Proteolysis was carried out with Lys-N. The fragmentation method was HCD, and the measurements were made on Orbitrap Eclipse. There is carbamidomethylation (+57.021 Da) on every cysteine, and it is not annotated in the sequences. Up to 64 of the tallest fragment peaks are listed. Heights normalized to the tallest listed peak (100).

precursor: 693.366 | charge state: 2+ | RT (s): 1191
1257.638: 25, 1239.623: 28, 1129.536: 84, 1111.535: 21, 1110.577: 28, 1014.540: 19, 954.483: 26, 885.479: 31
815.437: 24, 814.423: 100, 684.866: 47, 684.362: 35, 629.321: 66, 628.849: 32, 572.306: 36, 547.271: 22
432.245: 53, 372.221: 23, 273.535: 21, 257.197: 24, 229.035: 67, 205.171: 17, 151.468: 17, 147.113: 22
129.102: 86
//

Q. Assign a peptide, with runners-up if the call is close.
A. KKDEAPVADGVEK (very strong, 99%)

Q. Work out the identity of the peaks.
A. y1 147.113, y4 432.245, y5 547.271, y8 814.423, y9 885.479, y11 1129.536, y12 1257.638, y12++ 629.321, b2 257.197, b3 372.221, b5 572.306, b9 954.483, b11 1110.577, b12 1239.623, y1-H2O 129.102, y11-H2O 1111.535, precursor-H2O++ 684.362, precursor-NH3++ 684.866